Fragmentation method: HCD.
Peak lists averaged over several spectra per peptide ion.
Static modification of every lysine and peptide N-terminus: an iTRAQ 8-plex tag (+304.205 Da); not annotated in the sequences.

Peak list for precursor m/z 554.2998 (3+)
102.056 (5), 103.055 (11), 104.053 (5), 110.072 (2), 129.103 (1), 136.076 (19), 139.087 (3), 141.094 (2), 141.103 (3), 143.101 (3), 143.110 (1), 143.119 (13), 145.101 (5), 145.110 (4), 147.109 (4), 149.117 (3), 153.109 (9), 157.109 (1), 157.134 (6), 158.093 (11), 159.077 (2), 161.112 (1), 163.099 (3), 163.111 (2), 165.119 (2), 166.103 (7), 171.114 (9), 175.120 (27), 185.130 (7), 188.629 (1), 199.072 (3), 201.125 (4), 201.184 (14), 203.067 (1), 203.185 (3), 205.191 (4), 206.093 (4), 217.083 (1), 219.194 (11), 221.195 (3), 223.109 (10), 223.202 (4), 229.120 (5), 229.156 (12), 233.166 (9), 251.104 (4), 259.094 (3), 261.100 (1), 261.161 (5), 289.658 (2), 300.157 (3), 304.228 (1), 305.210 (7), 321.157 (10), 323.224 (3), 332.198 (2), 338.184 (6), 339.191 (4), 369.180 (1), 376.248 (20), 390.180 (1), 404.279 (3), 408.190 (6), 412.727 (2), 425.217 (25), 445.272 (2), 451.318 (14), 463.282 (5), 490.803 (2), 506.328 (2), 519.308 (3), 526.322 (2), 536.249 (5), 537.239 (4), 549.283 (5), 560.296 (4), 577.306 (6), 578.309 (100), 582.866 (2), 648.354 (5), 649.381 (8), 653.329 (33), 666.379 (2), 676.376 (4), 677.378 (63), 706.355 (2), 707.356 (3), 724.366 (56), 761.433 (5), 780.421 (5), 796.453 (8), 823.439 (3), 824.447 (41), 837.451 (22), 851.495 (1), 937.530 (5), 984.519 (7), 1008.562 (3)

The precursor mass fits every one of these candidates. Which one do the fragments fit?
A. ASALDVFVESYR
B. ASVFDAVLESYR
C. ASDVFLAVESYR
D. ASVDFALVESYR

The peptide is ASDVFLAVESYR (C).

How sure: high, 99%
Interpreted peaks: 175.120 = y1 | 338.184 = y2 | 425.217 = y3 | 653.329 = y5 | 724.366 = y6 | 837.451 = y7 | 984.519 = y8 | 376.248 = b1 | 463.282 = b2 | 578.309 = b3 | 677.378 = b4 | 824.447 = b5 | 937.530 = b6 | 1008.562 = b7 | 157.109 = y1-H2O | 158.093 = y1-NH3 | 321.157 = y2-NH3 | 408.190 = y3-NH3 | 536.249 = y4-H2O | 537.239 = y4-NH3 | 706.355 = y6-H2O | 445.272 = b2-H2O | 560.296 = b3-H2O | 649.381 = a4 | 796.453 = a5 | 143.119 = internal AV-CO | 157.134 = internal LA-CO | 171.114 = internal AV | 185.130 = internal LA | 199.072 = internal ES-H2O | 201.125 = internal VE-CO | 203.067 = internal SD | 217.083 = internal ES | 223.109 = internal SY-CO | 229.120 = internal VE | 233.166 = internal FL-CO | 251.104 = internal SY | 261.161 = internal FL | 300.157 = internal AVE | 332.198 = internal FLA | 102.056 = immonium E | 136.076 = immonium Y | 305.210 = whole tag